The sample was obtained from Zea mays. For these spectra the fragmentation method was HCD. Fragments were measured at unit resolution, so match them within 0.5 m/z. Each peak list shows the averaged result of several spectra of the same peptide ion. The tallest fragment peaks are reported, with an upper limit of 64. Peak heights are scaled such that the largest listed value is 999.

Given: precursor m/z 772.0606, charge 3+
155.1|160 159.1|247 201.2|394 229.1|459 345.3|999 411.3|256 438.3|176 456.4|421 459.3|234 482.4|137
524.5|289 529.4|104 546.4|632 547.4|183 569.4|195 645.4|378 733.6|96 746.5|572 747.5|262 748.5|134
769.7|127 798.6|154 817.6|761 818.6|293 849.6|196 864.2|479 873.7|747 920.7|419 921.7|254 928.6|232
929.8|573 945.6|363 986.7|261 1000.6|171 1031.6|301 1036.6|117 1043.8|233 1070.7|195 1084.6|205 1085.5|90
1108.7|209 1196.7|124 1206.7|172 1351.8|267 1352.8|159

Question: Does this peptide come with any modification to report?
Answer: Negative.

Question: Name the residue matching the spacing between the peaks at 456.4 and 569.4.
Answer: A difference of 113.0 is observed; it matches leucine or isoleucine (L/I), residue mass 113.1.

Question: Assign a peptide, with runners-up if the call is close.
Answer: LDNLLSLGHNEYQATVSNPTK, 99%

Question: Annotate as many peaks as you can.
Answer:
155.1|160[?] 159.1|247[?] 201.2|394[a2] 229.1|459[b2] 345.3|999[y3] 411.3|256[?] 438.3|176[b4-H2O] 456.4|421[b4] 459.3|234[y4] 482.4|137[b9++]
524.5|289[?] 529.4|104[y5-NH3] 546.4|632[y5] 547.4|183[y5 isotope] 569.4|195[b5] 645.4|378[y6] 733.6|96[?] 746.5|572[y7] 747.5|262[y7 isotope] 748.5|134[?]
769.7|127[b7] 798.6|154[a8] 817.6|761[y8] 818.6|293[y8 isotope] 849.6|196[?] 864.2|479[?] 873.7|747[y16++] 920.7|419[?] 921.7|254[?] 928.6|232[b17++ or y9-NH3]
929.8|573[y17++] 945.6|363[y9] 986.7|261[y18++] 1000.6|171[?] 1031.6|301[?] 1036.6|117[?] 1043.8|233[y19++] 1070.7|195[?] 1084.6|205[b20++] 1085.5|90[?]
1108.7|209[y10] 1196.7|124[?] 1206.7|172[b11] 1351.8|267[y12] 1352.8|159[y12 isotope]

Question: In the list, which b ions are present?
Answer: b2, b4, b5, b7, b9, b11 and b20.

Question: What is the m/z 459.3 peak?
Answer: The signal at m/z 459.3 is annotated y4: the last 4 residues (NPTK), charge 1+.